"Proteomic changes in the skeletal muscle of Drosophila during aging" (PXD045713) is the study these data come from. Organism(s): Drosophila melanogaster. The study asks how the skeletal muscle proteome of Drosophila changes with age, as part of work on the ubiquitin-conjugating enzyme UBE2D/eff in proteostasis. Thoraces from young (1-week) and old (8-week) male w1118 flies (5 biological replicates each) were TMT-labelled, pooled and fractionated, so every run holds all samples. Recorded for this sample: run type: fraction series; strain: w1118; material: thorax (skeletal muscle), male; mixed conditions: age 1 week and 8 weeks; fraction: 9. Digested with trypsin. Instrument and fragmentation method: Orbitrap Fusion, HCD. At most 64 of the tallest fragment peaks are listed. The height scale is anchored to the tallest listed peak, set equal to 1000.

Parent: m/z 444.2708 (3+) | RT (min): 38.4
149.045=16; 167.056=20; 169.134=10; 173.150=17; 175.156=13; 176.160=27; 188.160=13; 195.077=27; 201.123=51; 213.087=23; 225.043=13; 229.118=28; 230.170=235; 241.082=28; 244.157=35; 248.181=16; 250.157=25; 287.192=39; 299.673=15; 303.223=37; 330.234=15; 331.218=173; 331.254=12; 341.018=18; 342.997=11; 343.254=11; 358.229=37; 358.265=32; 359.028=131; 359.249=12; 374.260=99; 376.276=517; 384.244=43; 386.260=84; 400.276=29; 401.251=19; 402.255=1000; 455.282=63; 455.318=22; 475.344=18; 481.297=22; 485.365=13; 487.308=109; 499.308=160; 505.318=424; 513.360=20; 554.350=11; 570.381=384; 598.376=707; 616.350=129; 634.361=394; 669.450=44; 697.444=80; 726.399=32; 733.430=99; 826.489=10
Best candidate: [+229.1629]-TAPVVEEK[+229.1629] (confidence 0.99)
PTMs: a TMT 6/10/11-plex tag on the N-terminus and a TMT 6/10/11-plex tag on K8
Chemical formula: C54[13C]8H105N11[15N]2O18
Calculated mass: 1329.7910 Da
Error: -0.3 ppm
Share of listed intensity explained: 85%
Bonds covered: 7 of 7
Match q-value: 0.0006
Organism: Drosophila melanogaster
Precursor neutral mass: 1329.791 Da
Residues the ladder does not order: none
Ions assigned: int VE-CO (201.123); int VE (229.118); intact tag (230.170); y2-H2O++ (244.157); a1 (303.223); b1 (331.218); y1-H2O (358.265); y1-NH3 (359.249); a2 (374.260); y1 (376.276); b2-H2O (384.244); b2 (402.255); b3-H2O (481.297); y2-H2O (487.308); b3 (499.308); y2 (505.318); a4 (570.381); b4 (598.376); y3-H2O (616.350); y3 (634.361); a5 (669.450); b5 (697.444); y4 (733.430); b6 (826.489)